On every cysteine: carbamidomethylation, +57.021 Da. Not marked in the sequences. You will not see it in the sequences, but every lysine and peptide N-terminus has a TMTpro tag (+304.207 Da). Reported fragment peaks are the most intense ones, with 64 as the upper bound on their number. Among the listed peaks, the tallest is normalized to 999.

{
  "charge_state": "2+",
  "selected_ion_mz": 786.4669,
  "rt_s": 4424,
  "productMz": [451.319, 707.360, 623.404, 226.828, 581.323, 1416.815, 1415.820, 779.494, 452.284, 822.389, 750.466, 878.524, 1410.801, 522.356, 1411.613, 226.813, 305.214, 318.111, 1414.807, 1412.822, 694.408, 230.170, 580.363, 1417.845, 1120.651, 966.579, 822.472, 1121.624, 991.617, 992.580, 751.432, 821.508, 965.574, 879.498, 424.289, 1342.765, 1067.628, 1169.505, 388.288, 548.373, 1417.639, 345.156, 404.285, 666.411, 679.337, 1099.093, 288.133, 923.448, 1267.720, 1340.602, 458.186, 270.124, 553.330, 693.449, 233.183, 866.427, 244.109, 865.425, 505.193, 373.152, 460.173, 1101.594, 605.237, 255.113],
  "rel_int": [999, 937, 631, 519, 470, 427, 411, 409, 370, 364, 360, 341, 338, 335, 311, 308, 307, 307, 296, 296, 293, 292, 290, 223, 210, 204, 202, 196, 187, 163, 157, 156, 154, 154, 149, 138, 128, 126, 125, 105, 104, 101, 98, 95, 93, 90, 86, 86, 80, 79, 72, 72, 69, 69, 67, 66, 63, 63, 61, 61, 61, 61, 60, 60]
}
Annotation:
305.214  cleaved tag
424.289  a1
451.319  y1
452.284  b1
553.330  a2
580.363  y2
581.323  b2
666.411  a3
693.449  y3
694.408  b3
750.466  y4
751.432  b4
821.508  y5
822.472  b5
878.524  y6
879.498  b6
991.617  y7
992.580  b7
1120.651  y8
1121.624  b8
What it could be: {"FELGAGIEK": "secure, 99%"}
Modified residues: only the fixed ones
Elemental formula: C60[13C]14H120N12[15N]4O20
Monoisotopic mass: 1570.9216 Da
Source protein: Elongation factor Ts (tsf, P61331)
Residues: 284-292
Species: Bdellovibrio bacteriovorus
Neutral mass: 1570.919 Da
Residues whose order the peaks leave open: none

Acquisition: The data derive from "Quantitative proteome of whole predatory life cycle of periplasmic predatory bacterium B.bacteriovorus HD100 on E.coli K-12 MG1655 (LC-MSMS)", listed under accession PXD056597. Sample source (organism): Bdellovibrio bacteriovorus HD100. Sample details: strain: HD100 and K-12 MG1655; material: cell pellet; genotype: wild type; medium: Ca/HEPES buffer. Peptides were produced with trypsin as the protease. The spectra were recorded on Orbitrap Fusion Lumos.